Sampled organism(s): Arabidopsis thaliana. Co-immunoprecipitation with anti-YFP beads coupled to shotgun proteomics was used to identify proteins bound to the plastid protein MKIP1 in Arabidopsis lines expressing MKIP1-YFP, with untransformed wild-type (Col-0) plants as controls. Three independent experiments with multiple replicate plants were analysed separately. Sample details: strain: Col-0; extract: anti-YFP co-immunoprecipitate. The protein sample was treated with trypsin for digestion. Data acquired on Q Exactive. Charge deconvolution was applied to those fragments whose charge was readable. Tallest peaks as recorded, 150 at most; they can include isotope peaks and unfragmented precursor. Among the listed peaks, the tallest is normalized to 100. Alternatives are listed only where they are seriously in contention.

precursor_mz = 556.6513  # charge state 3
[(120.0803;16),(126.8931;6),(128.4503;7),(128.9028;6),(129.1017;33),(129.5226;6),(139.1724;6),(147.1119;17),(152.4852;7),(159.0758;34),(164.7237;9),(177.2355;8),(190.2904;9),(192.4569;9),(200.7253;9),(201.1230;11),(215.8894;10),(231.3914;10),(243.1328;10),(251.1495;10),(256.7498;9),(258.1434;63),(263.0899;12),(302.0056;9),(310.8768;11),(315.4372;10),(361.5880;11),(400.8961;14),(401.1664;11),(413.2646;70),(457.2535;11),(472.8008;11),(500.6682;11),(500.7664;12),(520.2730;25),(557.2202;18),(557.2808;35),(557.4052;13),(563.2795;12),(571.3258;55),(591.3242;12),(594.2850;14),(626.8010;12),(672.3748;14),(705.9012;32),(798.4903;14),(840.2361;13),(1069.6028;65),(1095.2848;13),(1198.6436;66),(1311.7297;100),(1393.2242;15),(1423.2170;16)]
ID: TGVVIEGDVVKPPVMK, very high
Mods: none
Elemental formula: C75H130N18O22S
Monoisotopic mass: 1666.9328 Da
Error: -0.4 ppm
Matched intensity: 48%
Neutral mass: 1666.932 Da
Residues whose order the peaks leave open: T1-G2, G7-V9, V10-K11, P12-M15
Explained peaks: 1311.7297 y12, 1198.6436 y11, 1069.6028 y10, 258.1434 b3, 571.3258 y5, 159.0758 b2, 129.1017 y1-H2O, 705.9012 y13(2+), 147.1119 y1, 798.4903 y7, 401.1664 int EGDV, 243.1328 int IE